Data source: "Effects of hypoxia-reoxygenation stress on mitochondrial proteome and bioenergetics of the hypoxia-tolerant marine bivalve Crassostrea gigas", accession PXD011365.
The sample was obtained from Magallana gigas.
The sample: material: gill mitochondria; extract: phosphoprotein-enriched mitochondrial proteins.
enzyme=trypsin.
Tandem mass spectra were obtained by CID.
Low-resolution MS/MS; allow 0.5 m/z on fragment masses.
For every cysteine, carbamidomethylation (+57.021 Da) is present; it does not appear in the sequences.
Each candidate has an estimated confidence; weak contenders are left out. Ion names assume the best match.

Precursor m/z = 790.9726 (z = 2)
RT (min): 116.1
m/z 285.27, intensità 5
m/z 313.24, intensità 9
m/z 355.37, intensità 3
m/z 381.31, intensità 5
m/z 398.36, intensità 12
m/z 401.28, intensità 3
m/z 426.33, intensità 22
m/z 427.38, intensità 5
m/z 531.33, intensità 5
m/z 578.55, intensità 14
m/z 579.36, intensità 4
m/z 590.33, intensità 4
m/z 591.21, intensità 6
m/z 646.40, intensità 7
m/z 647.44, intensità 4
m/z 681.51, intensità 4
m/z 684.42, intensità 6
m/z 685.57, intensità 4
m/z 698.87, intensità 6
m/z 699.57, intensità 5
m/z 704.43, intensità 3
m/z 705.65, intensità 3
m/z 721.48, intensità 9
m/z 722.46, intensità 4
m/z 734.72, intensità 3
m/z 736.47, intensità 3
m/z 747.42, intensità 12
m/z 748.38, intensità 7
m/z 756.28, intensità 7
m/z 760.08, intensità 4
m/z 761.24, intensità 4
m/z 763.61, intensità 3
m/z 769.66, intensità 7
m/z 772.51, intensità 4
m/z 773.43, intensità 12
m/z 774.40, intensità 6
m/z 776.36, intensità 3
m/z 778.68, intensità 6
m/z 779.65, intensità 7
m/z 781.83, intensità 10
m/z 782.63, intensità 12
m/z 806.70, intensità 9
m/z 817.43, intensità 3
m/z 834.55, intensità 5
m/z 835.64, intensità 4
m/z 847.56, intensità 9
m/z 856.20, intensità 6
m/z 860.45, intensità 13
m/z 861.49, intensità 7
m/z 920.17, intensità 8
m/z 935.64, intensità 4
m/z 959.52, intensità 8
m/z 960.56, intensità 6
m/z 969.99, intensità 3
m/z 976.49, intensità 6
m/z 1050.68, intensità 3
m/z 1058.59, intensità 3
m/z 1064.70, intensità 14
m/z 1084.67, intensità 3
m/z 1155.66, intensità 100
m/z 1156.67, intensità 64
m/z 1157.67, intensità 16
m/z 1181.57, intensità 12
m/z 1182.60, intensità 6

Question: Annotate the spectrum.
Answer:
531.33: y5
646.40: y6
747.42: y7
860.45: y8
959.52: y9
1058.59: y10
1155.66: y11
578.55: y11(2+)
313.24: b4
426.33: b5
721.48: b8
834.55: b9
935.64: b10
1050.68: b11
285.27: a4
398.36: a5
781.83: precursor-18(2+)
647.44: y6 iso1
722.46: b8 iso1
748.38: y7 iso1
861.49: y8 iso1
960.56: y9 iso1
1156.67: y11 iso1

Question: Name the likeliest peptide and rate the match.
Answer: IAAGLPVVITDSGLVR (99%)